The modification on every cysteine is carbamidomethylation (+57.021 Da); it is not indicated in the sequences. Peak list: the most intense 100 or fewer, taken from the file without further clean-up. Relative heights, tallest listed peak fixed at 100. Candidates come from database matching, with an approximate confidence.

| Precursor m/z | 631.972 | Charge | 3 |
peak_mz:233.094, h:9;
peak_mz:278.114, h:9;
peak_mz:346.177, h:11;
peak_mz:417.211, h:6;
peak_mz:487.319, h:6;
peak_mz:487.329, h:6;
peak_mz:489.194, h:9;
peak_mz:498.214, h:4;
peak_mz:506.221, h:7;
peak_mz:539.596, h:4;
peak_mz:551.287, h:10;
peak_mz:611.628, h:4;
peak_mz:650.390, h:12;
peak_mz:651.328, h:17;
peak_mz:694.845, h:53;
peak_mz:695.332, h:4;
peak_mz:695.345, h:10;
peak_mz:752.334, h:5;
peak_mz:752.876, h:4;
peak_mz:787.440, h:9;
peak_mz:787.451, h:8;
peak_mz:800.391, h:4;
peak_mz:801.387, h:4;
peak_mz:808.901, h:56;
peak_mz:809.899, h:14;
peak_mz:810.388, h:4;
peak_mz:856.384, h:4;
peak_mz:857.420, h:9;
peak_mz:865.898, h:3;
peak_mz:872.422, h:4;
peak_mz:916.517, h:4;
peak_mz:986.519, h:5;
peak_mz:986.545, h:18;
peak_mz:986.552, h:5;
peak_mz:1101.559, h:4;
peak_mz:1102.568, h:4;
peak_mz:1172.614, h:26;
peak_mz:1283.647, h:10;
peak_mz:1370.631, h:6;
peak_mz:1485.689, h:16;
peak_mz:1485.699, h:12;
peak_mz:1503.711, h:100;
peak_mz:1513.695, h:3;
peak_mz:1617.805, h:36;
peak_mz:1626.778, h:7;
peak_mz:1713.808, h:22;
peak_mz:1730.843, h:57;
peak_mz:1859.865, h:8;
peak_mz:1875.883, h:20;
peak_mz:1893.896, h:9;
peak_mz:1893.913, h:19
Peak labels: 487.32: y5; 650.39: y6 +Y; 787.45: y7 +H; 986.55: y9 +AQ; 1101.56: y10 +D; 551.29: y10^2+; 1172.61: y11 +A; 651.33: y12^2+ +E; 694.85: y13^2+ +S; 1503.71: y14 +D; 808.90: y15^2+ +L; 1730.84: y16 +N; 278.11: b2 +YN; 506.22: b4 +LD; 1283.65: y12-18; 1485.70: y14-18; 800.39: y15-17^2+; 1713.81: y16-17; 857.42: y16-17^2+; 489.19: b4-17; 865.90: b16-17^2+; 1893.90: precursor; 695.35: y13^2+ isotope; 1102.57: y10 isotope
Candidates:
  YNLDSEADAQHYGIGIK: 0.99
Formula: C83H124N22O29 | Monoisotopic mass: 1892.8905 Da | Explained intensity: 68% | Bond coverage: 11 of 16 | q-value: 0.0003 | Measured neutral mass: 1892.894 Da | Order not fixed by the main ion series: A9-Q10, G13-K17

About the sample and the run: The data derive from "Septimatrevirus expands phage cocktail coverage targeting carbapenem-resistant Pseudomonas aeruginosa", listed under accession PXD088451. Protease: trypsin. Source instrument: timsTOF HT.